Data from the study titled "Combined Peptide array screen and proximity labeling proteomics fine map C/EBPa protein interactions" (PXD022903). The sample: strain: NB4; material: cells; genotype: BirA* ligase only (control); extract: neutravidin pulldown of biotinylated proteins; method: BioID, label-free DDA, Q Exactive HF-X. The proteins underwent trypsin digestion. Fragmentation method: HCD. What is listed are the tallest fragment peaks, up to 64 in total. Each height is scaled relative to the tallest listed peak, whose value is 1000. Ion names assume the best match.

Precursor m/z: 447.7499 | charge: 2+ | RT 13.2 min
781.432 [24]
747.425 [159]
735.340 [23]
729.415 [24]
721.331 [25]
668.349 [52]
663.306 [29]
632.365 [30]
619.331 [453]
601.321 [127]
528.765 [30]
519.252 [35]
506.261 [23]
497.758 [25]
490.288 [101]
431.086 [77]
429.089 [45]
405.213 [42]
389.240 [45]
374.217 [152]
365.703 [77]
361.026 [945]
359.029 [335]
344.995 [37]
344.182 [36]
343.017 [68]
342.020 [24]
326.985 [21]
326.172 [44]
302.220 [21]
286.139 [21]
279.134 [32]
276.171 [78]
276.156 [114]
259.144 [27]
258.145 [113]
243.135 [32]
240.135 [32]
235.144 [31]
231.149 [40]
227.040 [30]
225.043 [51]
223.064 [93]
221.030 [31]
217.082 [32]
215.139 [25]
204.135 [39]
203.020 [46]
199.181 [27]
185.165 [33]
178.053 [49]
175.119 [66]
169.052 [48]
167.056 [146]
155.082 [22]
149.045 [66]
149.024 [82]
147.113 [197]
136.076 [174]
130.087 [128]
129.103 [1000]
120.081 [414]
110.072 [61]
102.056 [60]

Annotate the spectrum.
* 147.113 = y1 +K
* 276.156 = y2 +E
* 389.240 = y3 +I
* 490.288 = y4 +T
* 619.331 = y5 +E
* 747.425 = y6 +K
* 374.217 = y6++
* 276.171 = b2 +FK
* 405.213 = b3 +E
* 506.261 = b4 +T
* 129.103 = y1-H2O
* 130.087 = y1-NH3
* 258.145 = y2-H2O
* 601.321 = y5-H2O
* 729.415 = y6-H2O
* 365.703 = y6-NH3++
* 259.144 = b2-NH3
* 326.172 = int(ETI-H2O)
* 344.182 = int(ETI)
* 102.056 = immonium E
* 120.081 = immonium F

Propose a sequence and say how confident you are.
FKETIEK [99%]

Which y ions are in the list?
y1, y2, y3, y4, y5 and y6.

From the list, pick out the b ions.
b2, b3 and b4.